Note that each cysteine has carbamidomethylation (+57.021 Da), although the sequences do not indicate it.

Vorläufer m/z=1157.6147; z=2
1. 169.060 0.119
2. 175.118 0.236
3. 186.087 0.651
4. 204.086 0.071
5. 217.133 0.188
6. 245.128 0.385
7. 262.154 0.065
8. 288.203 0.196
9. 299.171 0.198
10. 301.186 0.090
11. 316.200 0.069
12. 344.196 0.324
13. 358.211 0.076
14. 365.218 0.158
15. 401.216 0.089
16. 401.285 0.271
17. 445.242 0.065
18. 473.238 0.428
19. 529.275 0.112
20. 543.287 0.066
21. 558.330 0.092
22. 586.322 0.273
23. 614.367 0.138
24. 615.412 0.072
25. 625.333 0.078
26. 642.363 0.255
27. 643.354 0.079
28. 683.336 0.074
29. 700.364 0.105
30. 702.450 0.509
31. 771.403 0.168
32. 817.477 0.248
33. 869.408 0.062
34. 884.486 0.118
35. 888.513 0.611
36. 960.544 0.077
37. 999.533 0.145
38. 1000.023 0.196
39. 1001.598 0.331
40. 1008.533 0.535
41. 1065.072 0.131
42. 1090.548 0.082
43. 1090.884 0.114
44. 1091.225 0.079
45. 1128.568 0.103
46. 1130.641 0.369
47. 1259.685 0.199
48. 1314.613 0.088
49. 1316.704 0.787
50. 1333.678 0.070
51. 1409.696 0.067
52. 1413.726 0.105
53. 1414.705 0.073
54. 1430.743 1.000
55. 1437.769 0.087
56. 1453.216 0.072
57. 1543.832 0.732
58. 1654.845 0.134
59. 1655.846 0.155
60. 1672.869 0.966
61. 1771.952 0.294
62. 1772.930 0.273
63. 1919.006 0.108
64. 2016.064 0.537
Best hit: GQLPFVELNGEEIADSTIILR [very strong]
Elemental formula: C103H168N26O34
Share of listed intensity explained: 84%
Bond coverage: 18 of 20
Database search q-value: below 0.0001
Neutral mass: 2313.215 Da
Peak annotations:
b2-NH3: 169.060
y1: 175.118
b2: 186.087
int(PF-CO): 217.133
int(PF): 245.128
y2: 288.203
b3: 299.171
int(PFV): 344.196
int(LPF): 358.211
y3: 401.285
int(PFVE): 473.238
b5: 543.287
int(PFVEL): 586.322
a6: 614.367
y5: 615.412
b6-NH3: 625.333
b6: 642.363
int(PFVELN): 700.364
y6: 702.450
b7: 771.403
y7: 817.477
b8: 884.486
y8: 888.513
y18-H2O++: 999.533
y18-NH3++: 1000.023
y9: 1001.598
y18++: 1008.533
y19++: 1065.072
y10: 1130.641
y11: 1259.685
y12: 1316.704
b13-NH3: 1409.696
y13-NH3: 1413.726
y13: 1430.743
y14: 1543.832
y15-NH3: 1655.846
y15: 1672.869
y16: 1771.952
y17: 1919.006
y18: 2016.064

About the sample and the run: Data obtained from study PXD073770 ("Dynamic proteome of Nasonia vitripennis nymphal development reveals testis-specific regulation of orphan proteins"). The material is from Nasonia vitripennis. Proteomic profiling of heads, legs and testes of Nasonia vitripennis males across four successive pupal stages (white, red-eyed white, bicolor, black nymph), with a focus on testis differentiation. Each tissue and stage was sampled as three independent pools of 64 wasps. Digestion: trypsin. The data come from Q Exactive HF.